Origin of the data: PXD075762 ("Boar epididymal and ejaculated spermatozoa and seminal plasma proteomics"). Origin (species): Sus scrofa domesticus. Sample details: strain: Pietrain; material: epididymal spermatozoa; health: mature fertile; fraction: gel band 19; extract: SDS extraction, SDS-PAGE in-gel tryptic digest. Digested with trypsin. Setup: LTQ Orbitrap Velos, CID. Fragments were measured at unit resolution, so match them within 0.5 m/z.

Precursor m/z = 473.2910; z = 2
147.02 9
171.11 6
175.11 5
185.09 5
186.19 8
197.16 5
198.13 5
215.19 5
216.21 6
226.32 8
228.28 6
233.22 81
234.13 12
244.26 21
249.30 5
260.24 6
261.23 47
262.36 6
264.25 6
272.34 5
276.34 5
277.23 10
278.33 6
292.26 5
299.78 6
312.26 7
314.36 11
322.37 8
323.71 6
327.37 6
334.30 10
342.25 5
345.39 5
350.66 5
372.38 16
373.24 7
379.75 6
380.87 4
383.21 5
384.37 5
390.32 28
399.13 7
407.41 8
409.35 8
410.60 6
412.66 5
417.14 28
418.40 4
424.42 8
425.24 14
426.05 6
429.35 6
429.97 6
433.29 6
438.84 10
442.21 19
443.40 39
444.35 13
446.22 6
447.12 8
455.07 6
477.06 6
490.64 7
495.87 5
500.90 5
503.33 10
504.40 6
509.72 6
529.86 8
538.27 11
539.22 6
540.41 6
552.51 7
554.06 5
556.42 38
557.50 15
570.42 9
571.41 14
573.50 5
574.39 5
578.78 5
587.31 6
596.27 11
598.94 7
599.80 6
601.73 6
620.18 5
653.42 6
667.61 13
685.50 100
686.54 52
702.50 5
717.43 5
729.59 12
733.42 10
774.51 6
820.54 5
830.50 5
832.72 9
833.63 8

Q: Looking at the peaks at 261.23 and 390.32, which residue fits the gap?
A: Here the gap is 129.09, a match for glutamate (E) with its residue mass of 129.04.

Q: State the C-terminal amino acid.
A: Lysine, written K.

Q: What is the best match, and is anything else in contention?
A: LFELAKPK
Confidence: almost certain, 99%

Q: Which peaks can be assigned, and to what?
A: y2 at 244.26, y3 at 372.38, y4 at 443.40, y5 at 556.42, y6 at 685.50, b2 at 261.23, b3 at 390.32, b4 at 503.33, b6 at 702.50, y2-18 at 226.32, a2 at 233.22, y4 isotope at 444.35, y5 isotope at 557.50, y6 isotope at 686.54